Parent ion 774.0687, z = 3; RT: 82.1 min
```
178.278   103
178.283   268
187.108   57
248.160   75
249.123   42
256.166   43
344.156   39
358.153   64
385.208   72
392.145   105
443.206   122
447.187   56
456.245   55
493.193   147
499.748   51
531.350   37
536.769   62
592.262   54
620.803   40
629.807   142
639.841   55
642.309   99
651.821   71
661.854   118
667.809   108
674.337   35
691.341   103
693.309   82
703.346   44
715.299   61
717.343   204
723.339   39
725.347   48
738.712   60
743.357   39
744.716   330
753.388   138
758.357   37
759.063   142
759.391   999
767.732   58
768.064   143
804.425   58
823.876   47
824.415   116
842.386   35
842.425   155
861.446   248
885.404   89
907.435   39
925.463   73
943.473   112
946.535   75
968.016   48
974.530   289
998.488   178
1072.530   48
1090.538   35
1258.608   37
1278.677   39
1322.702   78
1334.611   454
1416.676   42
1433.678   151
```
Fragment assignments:
- y2 +TK, 248.160
- b5, 691.341
- b6 +L, 804.425
- b7 +G, 861.446
- b14(2+), 823.876
- prec-18(3+), 768.064
Possible peptides: {"RYIEELGFAAYDAM(+15.99)VLTLTK": "90%"}
PTMs: oxidation on M14
Formula: C106H166N24O32S
Calculated mass: 2319.1821 Da
Mass error: +0.9 ppm
Matched intensity: 9%
Bonds covered: 5 of 19
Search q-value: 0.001
Protein match: Aspartyl/glutamyl-tRNA(Asn/Gln) amidotransferase subunit B (gatB, O30509)
Location: 303-322
Protein's organism: Bacillus subtilis
Measured neutral mass: 2319.184 Da

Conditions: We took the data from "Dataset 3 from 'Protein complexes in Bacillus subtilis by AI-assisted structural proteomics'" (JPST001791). The analysed material came from Bacillus subtilis subsp. subtilis str. 168. The enzyme used for digestion was trypsin. The experiment used Orbitrap Fusion Lumos as its mass spectrometer.